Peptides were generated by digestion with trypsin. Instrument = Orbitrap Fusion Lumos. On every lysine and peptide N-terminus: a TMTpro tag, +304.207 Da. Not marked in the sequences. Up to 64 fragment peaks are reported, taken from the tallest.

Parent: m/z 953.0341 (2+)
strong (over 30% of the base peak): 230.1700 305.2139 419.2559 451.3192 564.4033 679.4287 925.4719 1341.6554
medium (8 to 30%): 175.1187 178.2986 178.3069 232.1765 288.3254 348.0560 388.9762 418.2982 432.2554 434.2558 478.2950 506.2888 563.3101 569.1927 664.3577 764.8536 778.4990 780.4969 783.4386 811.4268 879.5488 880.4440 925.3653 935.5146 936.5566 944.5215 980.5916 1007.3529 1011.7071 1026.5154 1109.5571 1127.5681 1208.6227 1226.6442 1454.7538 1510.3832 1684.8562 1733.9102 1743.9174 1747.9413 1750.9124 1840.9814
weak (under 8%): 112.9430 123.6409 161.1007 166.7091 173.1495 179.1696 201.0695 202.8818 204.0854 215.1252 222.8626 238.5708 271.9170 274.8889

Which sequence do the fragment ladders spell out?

Precursor m/z 953.0341 at 2+ works out to 1904.054 Da neutral mass.

Take water plus a proton (19.018) as the start and read the y series from the C-terminus:
y1 451.3192: +432.3014 = K(+304.21)
y2 564.4033: +113.0841 = L/I
y3 679.4287: +115.0254 = D
y4 778.4990: +99.0703 = V
y5 879.5488: +101.0498 = T
y6 980.5916: +101.0428 = T
From the last y ion to the intact peptide (MH+): 924.47 = a gap, left open

b series (read from the N-terminus; start 1.007, a proton):
b1 419.2559: +418.2486 = N with the terminal +304.21
b2 506.2888: +87.0329 = S
b3 563.3101: +57.0213 = G
b4 664.3577: +101.0476 = T
b5 811.4268: +147.0691 = F
b6 925.4719: +114.0451 = N
b7 1026.5154: +101.0435 = T
b8 1127.5681: +101.0527 = T
b9 1226.6442: +99.0761 = V
b10 1341.6554: +115.0112 = D
b11 1454.7538: +113.0984 = L/I
Whole peptide (MH+, less water) minus the last b ion: 432.30 = K(+304.21)

Answer: the peptide is NSGTFNTTVDIK, with calculated mass 1904.050 Da. The masses do not tell L from I, so that choice is not read from the ladders.

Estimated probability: 99%
Matched peaks:
451.32: y(1)
564.40: y(2)
679.43: y(3)
778.50: y(4)
879.55: y(5)
980.59: y(6)
419.26: b(1)
506.29: b(2)
563.31: b(3)
664.36: b(4)
811.43: b(5)
925.47: b(6)
1026.52: b(7)
1127.57: b(8)
1226.64: b(9)
1341.66: b(10)
1454.75: b(11)
1109.56: b(8)-H2O
1208.62: b(9)-H2O
478.30: a(2)
944.52: precursor-NH3^2
305.21: tag ion